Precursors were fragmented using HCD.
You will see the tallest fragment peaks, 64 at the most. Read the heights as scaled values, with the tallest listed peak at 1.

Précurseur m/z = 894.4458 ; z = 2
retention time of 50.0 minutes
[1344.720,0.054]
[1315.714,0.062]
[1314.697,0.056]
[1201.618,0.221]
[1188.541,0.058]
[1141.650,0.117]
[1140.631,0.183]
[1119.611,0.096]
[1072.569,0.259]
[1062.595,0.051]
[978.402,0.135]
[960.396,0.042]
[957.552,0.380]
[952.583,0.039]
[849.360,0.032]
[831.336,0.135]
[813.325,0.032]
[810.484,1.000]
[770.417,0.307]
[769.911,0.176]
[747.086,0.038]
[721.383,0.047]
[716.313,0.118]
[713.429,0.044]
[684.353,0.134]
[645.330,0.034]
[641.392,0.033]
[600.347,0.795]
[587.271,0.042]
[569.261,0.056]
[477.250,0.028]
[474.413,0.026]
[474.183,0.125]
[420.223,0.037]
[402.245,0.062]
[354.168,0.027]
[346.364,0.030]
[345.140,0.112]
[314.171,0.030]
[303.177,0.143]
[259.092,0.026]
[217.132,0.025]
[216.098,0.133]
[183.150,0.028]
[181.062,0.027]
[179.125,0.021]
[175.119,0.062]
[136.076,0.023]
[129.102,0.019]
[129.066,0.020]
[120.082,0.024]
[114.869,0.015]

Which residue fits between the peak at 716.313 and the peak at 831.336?
The residue matching the gap of 115.023 is aspartate (D), residue mass 115.027.

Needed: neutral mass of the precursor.
Using (m/z − 1.00728) × 2, the mass is 1786.877 Da.

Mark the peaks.
120.08: F immonium | 175.12: y(1) | 216.10: b(2) | 259.09: internal EE | 303.18: y(2) | 345.14: b(3) | 402.25: y(3) | 474.18: b(4) | 569.26: b(5)-18 | 587.27: b(5) | 600.35: y(5) | 713.43: y(6) | 716.31: b(6) | 810.48: y(7) | 813.33: b(7)-18 | 831.34: b(7) | 957.55: y(8) | 960.40: b(8)-18 | 978.40: b(8) | 1072.57: y(9) | 1188.54: b(10) | 1201.62: y(10) | 1314.70: y(11)

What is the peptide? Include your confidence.
SQEELEDFPLPTVQR (99%)

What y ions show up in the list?
y1, y2, y3, y5, y6, y7, y8, y9, y10 and y11.

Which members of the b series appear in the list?
b2, b3, b4, b5, b6, b7, b8 and b10.

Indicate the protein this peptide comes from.
Epidermal growth factor receptor kinase substrate 8-like protein 2 (EPS8L2, Q9H6S3), residues 108 to 122.

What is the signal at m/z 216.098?
Identity of m/z 216.098: b(2) - the first 2 residues (SQ), charge 1+.